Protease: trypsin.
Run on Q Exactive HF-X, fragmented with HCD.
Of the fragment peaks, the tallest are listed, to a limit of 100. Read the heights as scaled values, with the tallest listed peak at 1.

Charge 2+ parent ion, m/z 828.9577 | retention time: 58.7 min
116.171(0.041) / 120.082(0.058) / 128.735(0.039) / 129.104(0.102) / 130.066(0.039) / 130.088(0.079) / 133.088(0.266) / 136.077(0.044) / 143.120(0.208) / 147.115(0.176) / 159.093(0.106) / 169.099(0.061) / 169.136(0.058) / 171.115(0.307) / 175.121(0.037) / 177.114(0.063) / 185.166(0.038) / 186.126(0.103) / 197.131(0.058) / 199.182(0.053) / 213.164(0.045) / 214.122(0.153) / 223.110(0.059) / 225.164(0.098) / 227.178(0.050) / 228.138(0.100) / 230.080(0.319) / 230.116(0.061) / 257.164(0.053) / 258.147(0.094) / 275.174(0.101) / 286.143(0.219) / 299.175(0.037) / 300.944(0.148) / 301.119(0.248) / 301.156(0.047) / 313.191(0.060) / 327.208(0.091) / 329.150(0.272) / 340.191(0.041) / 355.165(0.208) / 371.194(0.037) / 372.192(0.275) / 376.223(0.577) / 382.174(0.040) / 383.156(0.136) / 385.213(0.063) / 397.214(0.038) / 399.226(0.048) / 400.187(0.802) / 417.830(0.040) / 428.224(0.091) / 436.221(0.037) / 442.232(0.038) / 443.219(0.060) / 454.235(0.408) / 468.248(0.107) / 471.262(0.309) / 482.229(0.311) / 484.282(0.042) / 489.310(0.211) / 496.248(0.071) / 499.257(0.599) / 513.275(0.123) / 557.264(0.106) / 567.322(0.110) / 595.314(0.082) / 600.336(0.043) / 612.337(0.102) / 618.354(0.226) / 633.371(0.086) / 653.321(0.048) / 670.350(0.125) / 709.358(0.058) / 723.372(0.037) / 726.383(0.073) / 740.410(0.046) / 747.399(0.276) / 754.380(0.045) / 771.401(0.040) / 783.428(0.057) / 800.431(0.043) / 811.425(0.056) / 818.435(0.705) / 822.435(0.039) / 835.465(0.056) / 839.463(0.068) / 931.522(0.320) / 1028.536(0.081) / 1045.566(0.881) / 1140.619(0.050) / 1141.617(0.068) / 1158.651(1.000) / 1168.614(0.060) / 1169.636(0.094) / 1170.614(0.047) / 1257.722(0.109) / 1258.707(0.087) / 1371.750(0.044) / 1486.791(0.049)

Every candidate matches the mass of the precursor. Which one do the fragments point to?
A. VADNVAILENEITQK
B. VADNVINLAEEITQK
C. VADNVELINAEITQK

B; VADNVINLAEEITQK.

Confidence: 99%
Matched peaks:
129.104	y1-18
130.088	y1-17
143.120	a2
147.115	y1
171.115	b2
185.166	internal VI-28
186.126	internal NV-28
213.164	internal VI
214.122	internal NV
228.138	internal IN
230.080	internal DN
230.116	internal TQ
257.164	y2-18
258.147	a3
275.174	y2
286.143	b3
299.175	internal NLA
301.119	internal ADN
327.208	internal NVI
329.150	internal DNV
372.192	a4
376.223	y3
382.174	b4-18
383.156	b4-17
400.187	b4
442.232	internal DNVI
443.219	internal LAEE
471.262	a5
482.229	b5-17
489.310	y4
499.257	b5
595.314	b6-17
612.337	b6
618.354	y5
709.358	b7-17
726.383	b7
747.399	y6
800.431	y7-18
818.435	y7
931.522	y8
1028.536	y9-17
1045.566	y9
1141.617	y10-17
1158.651	y10
1257.722	y11
1486.791	y13